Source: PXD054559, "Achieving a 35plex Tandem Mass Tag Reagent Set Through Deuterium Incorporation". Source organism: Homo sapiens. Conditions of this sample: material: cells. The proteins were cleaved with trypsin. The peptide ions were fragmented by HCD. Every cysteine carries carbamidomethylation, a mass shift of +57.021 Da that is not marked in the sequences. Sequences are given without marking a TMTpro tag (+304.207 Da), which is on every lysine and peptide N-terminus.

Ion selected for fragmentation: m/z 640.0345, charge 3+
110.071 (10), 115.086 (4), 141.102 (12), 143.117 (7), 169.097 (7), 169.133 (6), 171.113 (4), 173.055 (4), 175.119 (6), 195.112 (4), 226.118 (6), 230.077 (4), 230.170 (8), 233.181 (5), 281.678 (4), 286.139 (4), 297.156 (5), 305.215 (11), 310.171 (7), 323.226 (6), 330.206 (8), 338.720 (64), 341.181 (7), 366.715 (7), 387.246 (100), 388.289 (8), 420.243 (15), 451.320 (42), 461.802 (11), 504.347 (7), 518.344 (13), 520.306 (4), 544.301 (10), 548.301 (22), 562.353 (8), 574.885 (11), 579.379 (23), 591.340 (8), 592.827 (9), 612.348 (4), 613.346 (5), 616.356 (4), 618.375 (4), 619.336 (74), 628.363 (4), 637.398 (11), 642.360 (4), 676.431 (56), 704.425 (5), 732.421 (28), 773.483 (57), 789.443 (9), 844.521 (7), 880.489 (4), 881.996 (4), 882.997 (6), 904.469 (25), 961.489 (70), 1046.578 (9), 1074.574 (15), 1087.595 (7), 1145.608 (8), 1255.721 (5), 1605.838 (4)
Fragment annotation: {"451.320": "y1 +K", "579.379": "y2 +Q", "676.431": "y3 +P", "338.720": "y3++", "773.483": "y4 +P", "387.246": "y4++", "844.521": "y5 +A", "420.243": "b1 +D", "548.301": "b2 +Q", "619.336": "b3 +A", "732.421": "b4 +L", "789.443": "b5 +G", "904.469": "b6 +D", "961.489": "b7 +G", "1074.574": "b8 +I", "1145.608": "b9 +A", "562.353": "y2-NH3", "281.678": "y2-NH3++", "330.206": "y3-NH3++", "520.306": "a2", "591.340": "a3", "704.425": "a4", "1046.578": "a8", "141.102": "int AP-CO", "143.117": "int LG-CO", "169.097": "int AP", "171.113": "int LG", "173.055": "int GD", "195.112": "int PP", "226.118": "int PQ", "230.077": "int GDG", "286.139": "int LGD", "305.215": "whole tag"}
Best candidate: DQALGDGIAPPQK 99%
Molecular formula: C72[13C]14H142N18[15N]4O26
Monoisotopic mass: 1917.0817 Da
Precursor error: -0.0 ppm
Explained intensity: 78%
Cleavages seen: 12 of 12
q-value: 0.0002
From protein: Ubiquitin carboxyl-terminal hydrolase 42 (USP42, Q9H9J4)
Observed mass: 1917.082 Da
Order not shown by the fragments: none